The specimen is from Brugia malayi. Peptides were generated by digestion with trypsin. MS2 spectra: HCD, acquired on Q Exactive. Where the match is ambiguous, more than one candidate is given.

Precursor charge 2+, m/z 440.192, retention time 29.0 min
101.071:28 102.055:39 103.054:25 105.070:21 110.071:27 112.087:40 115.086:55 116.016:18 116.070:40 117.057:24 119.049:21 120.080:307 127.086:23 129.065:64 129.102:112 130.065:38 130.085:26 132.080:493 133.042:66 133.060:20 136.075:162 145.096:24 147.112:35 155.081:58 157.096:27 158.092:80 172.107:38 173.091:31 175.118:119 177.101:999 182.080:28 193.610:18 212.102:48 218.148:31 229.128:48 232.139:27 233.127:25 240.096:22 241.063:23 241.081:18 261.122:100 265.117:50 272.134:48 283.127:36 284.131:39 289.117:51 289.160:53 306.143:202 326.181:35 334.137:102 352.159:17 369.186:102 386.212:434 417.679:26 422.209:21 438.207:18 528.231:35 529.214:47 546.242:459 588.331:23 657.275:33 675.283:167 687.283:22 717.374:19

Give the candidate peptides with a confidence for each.
GFEC[Carbamidomethyl]PGGR (secure)

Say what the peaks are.
102.055 = imm E; 112.087 = imm R-NH3; 120.080 = imm F; 127.086 = internal PG-CO; 133.042 = imm C(cam); 155.081 = internal PG; 158.092 = y1-NH3; 175.118 = y1; 177.101 = a2; 193.610 = y4 2+; 212.102 = internal PGG; 232.139 = y2; 272.134 = y3-NH3; 289.160 = y3; 306.143 = a3; 334.137 = b3; 369.186 = y4-NH3; 386.212 = y4; 529.214 = y5-NH3; 546.242 = y5; 657.275 = y6-H2O; 675.283 = y6